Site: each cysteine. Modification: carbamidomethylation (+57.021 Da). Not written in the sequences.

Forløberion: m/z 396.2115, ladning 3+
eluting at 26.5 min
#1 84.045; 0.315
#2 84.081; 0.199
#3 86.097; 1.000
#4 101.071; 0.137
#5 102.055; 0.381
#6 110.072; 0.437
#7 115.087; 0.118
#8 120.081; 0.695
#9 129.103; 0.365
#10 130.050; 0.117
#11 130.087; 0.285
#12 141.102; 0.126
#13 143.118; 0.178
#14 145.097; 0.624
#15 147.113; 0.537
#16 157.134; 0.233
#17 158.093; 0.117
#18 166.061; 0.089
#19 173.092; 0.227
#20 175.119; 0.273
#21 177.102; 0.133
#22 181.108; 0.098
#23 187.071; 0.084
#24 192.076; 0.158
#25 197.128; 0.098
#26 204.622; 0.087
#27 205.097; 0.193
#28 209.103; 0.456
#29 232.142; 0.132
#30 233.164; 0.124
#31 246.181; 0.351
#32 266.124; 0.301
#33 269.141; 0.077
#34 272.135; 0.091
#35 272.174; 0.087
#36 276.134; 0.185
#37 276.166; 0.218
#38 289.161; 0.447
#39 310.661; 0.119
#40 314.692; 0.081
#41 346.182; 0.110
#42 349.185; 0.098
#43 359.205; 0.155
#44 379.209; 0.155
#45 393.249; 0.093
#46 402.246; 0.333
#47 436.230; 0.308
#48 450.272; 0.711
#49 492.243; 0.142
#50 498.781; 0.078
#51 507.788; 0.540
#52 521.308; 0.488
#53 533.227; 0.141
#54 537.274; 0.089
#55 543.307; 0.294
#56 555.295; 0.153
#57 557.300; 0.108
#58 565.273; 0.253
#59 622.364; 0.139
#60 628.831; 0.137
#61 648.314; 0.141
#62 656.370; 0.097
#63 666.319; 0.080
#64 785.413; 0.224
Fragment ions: 147.113 [y1] | 246.181 [y2] | 393.249 [y3] | 197.128 [y3++] | 450.272 [y4] | 521.308 [y5] | 209.103 [b2] | 266.124 [b3] | 379.209 [b4] | 436.230 [b5] | 565.273 [b6] | 666.319 [b7] | 129.103 [y1-H2O] | 130.087 [y1-NH3] | 648.314 [b7-H2O] | 181.108 [a2] | 537.274 [a6] | 177.102 [int(GF-CO)] | 187.071 [int(GE)] | 205.097 [int(GF)] | 276.134 [int(AGF)] | 84.045 [imm. E-H2O] | 84.081 [imm. K-NH3] | 86.097 [imm. L/I] | 102.055 [imm. E] | 110.072 [imm. H] | 120.081 [imm. F]
Proposed peptide: AHGLGETAGFVK, probability 99%
Error: -1.3 ppm
Intensity explained: 56%
Protein's organism: Frankia alni
Observed mass: 1185.613 Da
Order not fixed by the main ion series: A1-H2
Apparently also in the isolation window: TALRDVEIGGR (3+), giving 173.092 [b2] | 175.119 [y1] | 232.142 [y2] | 289.161 [y3] | 402.246 [y4] | 557.300 [b5] | 656.370 [b6] | 785.413 [b7]

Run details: The sample analysed here came from Frankia alni ACN14a. Experimental condition: strain: ACN14a. The proteins had been digested by trypsin. Source instrument: Q Exactive.